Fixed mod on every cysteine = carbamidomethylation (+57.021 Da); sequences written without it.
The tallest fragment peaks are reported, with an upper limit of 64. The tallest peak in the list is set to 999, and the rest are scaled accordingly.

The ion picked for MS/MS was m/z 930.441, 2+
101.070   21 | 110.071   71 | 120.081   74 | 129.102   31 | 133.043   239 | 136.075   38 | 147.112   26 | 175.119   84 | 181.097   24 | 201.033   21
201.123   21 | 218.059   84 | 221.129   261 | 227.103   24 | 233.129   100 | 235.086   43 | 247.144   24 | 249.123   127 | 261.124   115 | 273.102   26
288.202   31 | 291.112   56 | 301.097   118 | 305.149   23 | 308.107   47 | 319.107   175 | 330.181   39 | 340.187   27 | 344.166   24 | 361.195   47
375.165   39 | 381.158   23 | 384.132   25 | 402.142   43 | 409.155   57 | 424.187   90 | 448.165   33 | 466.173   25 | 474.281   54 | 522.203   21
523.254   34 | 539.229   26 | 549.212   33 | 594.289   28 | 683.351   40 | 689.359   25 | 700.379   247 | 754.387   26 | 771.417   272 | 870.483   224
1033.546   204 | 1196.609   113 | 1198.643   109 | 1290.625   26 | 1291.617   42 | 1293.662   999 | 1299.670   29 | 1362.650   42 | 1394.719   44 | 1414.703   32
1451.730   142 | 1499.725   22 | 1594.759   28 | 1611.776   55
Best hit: TFCGTPYYVAPEIWR 99%
Calculated monoisotopic mass: 1858.8712 Da; Matched intensity: 82%; Cleavages seen: 12 of 14; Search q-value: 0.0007; Observed mass: 1858.867 Da; Order not shown by the fragments: T1-F2, P11-E12
Ion assignments:
175.12: y1+
361.20: y2+
474.28: y3+
700.38: y5+
771.42: y6+
870.48: y7+
1033.55: y8+
1196.61: y9+
1293.66: y10+
1394.72: y11+
1451.73: y12+
1611.78: y13+
249.12: b2+
409.16: b3+
466.17: b4+
344.17: y2-NH3+
683.35: y5-NH3+
754.39: y6-NH3+
448.17: b4-H2O+
549.21: b5-H2O+
221.13: a2+
381.16: a3+
218.06: int. CG
227.10: int. PE
233.13: int. PY-CO
261.12: int. PY
301.10: int. CGT-H2O
308.11: int. FC
319.11: int. CGT
340.19: int. PEI
424.19: int. PYY
523.25: int. PYYV
594.29: int. PYYVA
120.08: immonium F
133.04: immonium C(cam)
136.08: immonium Y

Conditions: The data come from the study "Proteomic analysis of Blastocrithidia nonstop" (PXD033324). Experimental condition: organism: Blastocrithidia nonstop; strain: p57; material: cells; extract: tryptic peptides (FASP). Protease for the digest: trypsin. The instrument was LTQ Orbitrap Elite, and the fragmentation method was HCD.